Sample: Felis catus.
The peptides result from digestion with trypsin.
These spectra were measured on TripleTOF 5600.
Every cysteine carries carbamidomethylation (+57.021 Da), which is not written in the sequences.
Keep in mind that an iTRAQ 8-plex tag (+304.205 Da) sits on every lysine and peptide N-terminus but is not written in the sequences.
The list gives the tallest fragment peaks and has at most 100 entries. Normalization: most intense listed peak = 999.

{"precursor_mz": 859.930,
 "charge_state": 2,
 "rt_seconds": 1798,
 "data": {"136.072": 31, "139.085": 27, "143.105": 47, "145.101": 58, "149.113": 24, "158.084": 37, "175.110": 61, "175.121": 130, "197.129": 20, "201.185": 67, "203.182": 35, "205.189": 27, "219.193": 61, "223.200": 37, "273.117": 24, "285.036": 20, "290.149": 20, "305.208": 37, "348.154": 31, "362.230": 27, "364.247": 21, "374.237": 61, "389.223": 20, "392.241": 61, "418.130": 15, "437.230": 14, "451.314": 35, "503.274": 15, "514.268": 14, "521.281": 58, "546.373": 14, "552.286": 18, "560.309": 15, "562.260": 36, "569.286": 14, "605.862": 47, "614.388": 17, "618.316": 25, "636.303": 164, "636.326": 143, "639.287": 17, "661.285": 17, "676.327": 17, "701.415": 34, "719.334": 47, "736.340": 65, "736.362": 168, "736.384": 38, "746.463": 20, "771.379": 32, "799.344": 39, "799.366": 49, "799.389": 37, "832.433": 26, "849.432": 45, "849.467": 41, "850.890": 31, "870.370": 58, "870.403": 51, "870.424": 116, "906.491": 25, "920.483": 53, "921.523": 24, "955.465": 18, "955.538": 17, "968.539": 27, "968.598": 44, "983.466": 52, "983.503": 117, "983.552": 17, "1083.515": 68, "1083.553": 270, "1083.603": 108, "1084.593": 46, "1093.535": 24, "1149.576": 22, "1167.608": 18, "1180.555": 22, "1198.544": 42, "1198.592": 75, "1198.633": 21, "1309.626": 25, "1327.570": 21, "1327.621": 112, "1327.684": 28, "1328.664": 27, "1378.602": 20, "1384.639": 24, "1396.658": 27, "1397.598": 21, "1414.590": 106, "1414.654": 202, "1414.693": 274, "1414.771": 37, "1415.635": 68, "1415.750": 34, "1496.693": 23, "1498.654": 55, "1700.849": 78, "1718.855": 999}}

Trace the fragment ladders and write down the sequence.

Since the precursor at m/z 859.930 has charge 2+, its neutral mass is 1717.845 Da.

y-ion ladder, read starting at the C-terminus, from H2O plus a proton (19.018):
y1 175.121: +156.103 = R
y2 290.149: +115.028 = D
y4 552.286: +262.137 = tentatively V + Y, order unknown
y6 736.362: +184.076 = tentatively P + S, order unknown
y7 849.432: +113.070 = L/I
y8 920.483: +71.051 = A
y9 1083.553: +163.070 = Y
y10 1198.592: +115.039 = D
y11 1327.621: +129.029 = E
Remaining mass between the last y ion and MH+: 391.23 = S with the terminal +304.21

The b series goes from the N-terminus, and its starting value is a proton (1.007):
b1 392.241: +391.234 = S with the terminal +304.21
b2 521.281: +129.040 = E
b3 636.303: +115.022 = D
b? 983.503: +347.200 = a gap of unknown composition

Partial sequence: SEDYAL<gap 184.076><gap 262.137>DR. Leu and Ile weigh the same, so both are written L.

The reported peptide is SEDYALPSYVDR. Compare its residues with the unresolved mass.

Gap 184.076 -> PS (184.085)
Gap 262.137 -> YV (262.132)
Peptide mass: 1717.847 Da (calculated).

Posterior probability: 0.99
Interpreted peaks:
175.121  y(1)
273.117  y(2)-NH3
290.149  y(2)
348.154  internal-PSY
364.247  a(1)
392.241  b(1)
503.274  b(2)-H2O
521.281  b(2)
552.286  y(4)
618.316  b(3)-H2O
636.303  b(3)
719.334  y(6)-NH3
736.362  y(6)
799.389  b(4)
832.433  y(7)-NH3
849.432  y(7)
870.424  b(5)
920.483  y(8)
983.503  b(6)
1083.553  y(9)
1149.576  b(8)-H2O
1180.555  y(10)-H2O
1198.592  y(10)
1309.626  y(11)-H2O
1327.621  y(11)
1718.855  precursor